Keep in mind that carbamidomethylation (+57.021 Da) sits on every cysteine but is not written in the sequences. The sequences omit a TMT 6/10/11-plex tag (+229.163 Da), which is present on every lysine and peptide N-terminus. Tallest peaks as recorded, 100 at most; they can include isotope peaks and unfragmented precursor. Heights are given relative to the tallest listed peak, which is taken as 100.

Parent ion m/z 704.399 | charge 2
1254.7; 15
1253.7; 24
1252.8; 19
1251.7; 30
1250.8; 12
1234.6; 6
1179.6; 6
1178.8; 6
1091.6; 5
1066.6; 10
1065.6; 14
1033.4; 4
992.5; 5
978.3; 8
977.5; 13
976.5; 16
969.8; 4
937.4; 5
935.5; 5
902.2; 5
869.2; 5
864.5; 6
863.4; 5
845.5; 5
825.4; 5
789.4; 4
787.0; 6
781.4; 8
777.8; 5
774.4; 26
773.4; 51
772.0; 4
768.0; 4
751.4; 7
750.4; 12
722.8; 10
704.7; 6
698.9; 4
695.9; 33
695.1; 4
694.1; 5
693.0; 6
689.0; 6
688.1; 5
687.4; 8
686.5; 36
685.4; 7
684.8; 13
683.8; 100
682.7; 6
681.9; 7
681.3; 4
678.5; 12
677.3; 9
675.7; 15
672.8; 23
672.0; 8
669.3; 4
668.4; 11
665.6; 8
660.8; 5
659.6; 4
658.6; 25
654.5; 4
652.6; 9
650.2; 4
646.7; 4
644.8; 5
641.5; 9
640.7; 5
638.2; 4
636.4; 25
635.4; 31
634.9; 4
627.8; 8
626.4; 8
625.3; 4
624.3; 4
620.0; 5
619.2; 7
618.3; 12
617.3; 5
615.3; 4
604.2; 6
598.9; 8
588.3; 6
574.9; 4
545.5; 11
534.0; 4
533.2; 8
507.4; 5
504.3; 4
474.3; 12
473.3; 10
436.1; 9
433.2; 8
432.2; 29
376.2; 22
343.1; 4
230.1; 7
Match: SDLIDQMK, probability 99%
Modified residues: only the fixed ones
Elemental formula: C55[13C]8H108N12[15N]2O19S
Calculated monoisotopic mass: 1406.7845 Da
Cleavages seen: 7 of 7
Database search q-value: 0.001
Protein match: Lymphocyte-specific helicase (Hells, Q60848)
Residues: 787-794
Precursor neutral mass: 1406.783 Da
Residues whose order the peaks leave open: none
Labelled peaks: 376.2 y1, 507.4 y2, 635.4 y3, 750.4 y4, 863.4 y5, 976.5 y6, 1091.6 y7, 432.2 b2, 545.5 b3, 773.4 b5, 618.3 y3-NH3, 845.5 y5-H2O, 433.2 b2 isotope, 751.4 y4 isotope, 774.4 b5 isotope

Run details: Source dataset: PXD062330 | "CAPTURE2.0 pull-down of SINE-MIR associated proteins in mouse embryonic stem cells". organism=Mus musculus. Enzymatic digestion was performed using trypsin. Fragmentation by CID; spectra measured on Orbitrap Eclipse. Fragment m/z values are accurate only to about 0.5.